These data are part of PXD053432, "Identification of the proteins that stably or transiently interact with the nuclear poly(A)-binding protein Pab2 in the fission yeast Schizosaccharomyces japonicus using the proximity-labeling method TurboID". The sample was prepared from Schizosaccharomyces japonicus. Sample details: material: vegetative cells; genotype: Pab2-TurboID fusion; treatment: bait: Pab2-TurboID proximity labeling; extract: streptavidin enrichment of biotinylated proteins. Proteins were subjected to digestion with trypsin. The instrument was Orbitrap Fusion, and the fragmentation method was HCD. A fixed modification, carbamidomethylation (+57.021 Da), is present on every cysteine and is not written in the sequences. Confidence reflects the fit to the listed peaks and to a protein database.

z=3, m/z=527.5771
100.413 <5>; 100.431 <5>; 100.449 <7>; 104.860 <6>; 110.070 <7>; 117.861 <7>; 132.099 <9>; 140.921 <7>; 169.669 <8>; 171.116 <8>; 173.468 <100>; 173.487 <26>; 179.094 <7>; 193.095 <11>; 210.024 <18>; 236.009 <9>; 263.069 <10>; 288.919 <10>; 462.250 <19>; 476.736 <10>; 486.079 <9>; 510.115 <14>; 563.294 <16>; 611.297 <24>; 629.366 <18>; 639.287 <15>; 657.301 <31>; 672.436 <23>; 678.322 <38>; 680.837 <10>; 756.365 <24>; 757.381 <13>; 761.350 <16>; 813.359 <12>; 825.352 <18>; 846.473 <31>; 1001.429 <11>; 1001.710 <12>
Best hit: EYHGGLVM(+15.99)DTTWR - 90%
Theoretical neutral mass: 1579.7089 Da | Share of listed intensity explained: 27% | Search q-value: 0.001 | Protein match: Pyruvate carboxylase (pyr1, B6JVP9) | Residues: 565-577 | Species: Schizosaccharomyces japonicus | Order taken from the database: E1-L6, T11-R13
Peak labels: y3 462.25, y4 563.29, y5 678.32, y6 825.35, b6 657.30, b7 756.37, b6-H2O 639.29, immonium H 110.07